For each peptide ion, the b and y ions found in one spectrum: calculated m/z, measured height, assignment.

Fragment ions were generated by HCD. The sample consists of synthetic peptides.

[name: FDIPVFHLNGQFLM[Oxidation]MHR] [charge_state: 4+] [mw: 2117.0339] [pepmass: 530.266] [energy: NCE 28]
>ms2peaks
{175.119, 8} (y1)
{263.103, 42} (b2)
{295.631, 2} (y4^2)
{312.178, 5} (y2)
{352.173, 5} (y5^2)
{376.187, 5} (b3)
{425.707, 6} (y6^2)
{443.218, 10} (y3)
{467.229, 3} (y11^3)
{516.252, 6} (y12^3)
{518.247, 2} (y8^2)
{549.275, 6} (y13^3)
{575.268, 5} (y9^2)
{581.625, 100} (y14^3)
{590.254, 20} (y4)
{619.320, 11} (y15^3)
{631.810, 6} (y10^2)
{657.662, 1} (y16^3)
{700.340, 10} (y11^2)
{703.338, 12} (y5)
{773.874, 19} (y12^2)
{823.408, 7} (y13^2)
{850.406, 7} (y6)
{871.935, 19} (y14^2)
{1035.486, 2} (y8)
{1149.529, 2} (y9)
{1262.613, 1} (y10)

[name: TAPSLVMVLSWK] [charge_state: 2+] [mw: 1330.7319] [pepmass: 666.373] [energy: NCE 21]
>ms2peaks
{173.092, 4} (b2)
{420.224, 4} (y3)
{470.261, 1} (b5)
{533.308, 1} (y4)
{569.329, 1} (b6)
{580.331, 100} (y10^2)
{615.849, 1} (y11^2)
{763.417, 3} (y6)
{862.486, 5} (y7)
{912.522, 1} (b9)
{975.570, 2} (y8)
{1062.602, 1} (y9)
{1159.654, 8} (y10)

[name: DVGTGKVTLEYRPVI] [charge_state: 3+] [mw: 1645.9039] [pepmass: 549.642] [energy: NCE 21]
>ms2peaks
{132.102, 4} (y1)
{215.103, 19} (b2)
{272.124, 2} (b3)
{328.223, 1} (y3)
{373.172, 1} (b4)
{484.324, 1} (y4)
{637.877, 5} (y11^2)
{647.388, 6} (y5)
{660.351, 1} (b12^2)
{688.401, 5} (y12^2)
{716.912, 100} (y13^2)
{758.404, 8} (b8)
{776.430, 5} (y6)
{889.514, 1} (y7)

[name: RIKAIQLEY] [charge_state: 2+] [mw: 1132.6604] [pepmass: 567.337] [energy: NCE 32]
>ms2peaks
{182.081, 38} (y1)
{270.192, 11} (b2)
{291.708, 6} (b5^2)
{311.124, 10} (y2)
{355.737, 23} (b6^2)
{398.287, 81} (b3)
{412.279, 32} (b7^2)
{424.208, 7} (y3)
{469.325, 19} (b4)
{476.801, 40} (b8^2)
{552.266, 3} (y4)
{582.409, 52} (b5)
{710.467, 100} (b6)
{823.551, 50} (b7)
{952.594, 33} (b8)